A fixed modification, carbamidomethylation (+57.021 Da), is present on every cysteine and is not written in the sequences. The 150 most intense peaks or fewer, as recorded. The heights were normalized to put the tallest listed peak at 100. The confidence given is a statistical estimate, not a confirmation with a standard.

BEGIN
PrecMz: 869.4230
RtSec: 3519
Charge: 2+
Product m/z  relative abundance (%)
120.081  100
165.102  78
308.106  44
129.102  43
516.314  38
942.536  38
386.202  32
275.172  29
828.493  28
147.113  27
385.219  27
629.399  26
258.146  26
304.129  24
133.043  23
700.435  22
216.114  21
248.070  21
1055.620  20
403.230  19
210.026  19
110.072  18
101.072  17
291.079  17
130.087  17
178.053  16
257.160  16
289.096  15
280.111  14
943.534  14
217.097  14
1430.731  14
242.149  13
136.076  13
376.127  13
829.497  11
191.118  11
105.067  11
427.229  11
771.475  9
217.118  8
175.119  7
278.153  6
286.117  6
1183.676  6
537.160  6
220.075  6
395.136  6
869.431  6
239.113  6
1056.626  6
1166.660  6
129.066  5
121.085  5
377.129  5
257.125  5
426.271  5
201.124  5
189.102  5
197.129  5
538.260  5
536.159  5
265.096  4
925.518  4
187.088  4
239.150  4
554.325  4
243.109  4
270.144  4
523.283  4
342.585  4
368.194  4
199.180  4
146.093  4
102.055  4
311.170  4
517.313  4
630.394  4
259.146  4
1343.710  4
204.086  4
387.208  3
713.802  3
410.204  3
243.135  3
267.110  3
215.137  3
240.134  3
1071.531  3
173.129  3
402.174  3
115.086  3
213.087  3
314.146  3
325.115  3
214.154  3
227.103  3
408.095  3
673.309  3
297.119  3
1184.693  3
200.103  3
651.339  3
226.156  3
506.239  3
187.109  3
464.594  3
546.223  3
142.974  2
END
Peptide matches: {"FCSCQLNGAALLQQK": "99%"}
Mods: only the fixed ones; Chemical formula: C73H120N22O23S2; Share of listed intensity explained: 65%; Backbone bonds with an ion: 13 of 14; Protein match: Intersectin-2 (ITSN2, Q9NZM3); Position in protein: 1304-1318; Taxon: Homo sapiens
Fragment assignments: 101.07 (imm. Q) | 120.08 (imm. F) | 121.09 (imm. F M+1) | 129.07 (internal-GA) | 129.10 (y1-H2O) | 130.09 (y1-NH3) | 133.04 (imm. C(cam)) | 147.11 (y1) | 200.10 (internal-GAA) | 214.15 (internal-QL-CO) | 220.08 (internal-CS-CO) | 242.15 (internal-QL) | 243.11 (internal-NGA) | 248.07 (internal-CS) | 257.13 (internal-QQ) | 257.16 (y2-H2O) | 258.15 (y2-NH3) | 275.17 (y2) | 280.11 (a2) | 289.10 (internal-CQ) | 308.11 (b2) | 314.15 (internal-NGAA) | 376.13 (internal-SCQ) | 377.13 (internal-SCQ M+1) | 385.22 (y3-H2O) | 386.20 (y3-NH3) | 387.21 (y3-NH3 M+1) | 395.14 (b3) | 403.23 (y3) | 426.27 (internal-ALLQ) | 516.31 (y4) | 517.31 (y4 M+1) | 536.16 (internal-CSCQ) | 537.16 (b4-H2O) | 629.40 (y5) | 700.44 (y6) | 771.48 (y7) | 828.49 (y8) | 829.50 (y8 M+1) | 925.52 (y9-NH3) | 942.54 (y9) | 943.53 (y9 M+1) | 1055.62 (y10) | 1056.63 (y10 M+1) | 1166.66 (y11-NH3) | 1183.68 (y11) | 1343.71 (y12) | 1430.73 (y13)

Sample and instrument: Species sampled: Homo sapiens. The sample: material: colon tissue; method: LC-MS/MS, Q Exactive HF. Digest: trypsin. Fragmentation | HCD.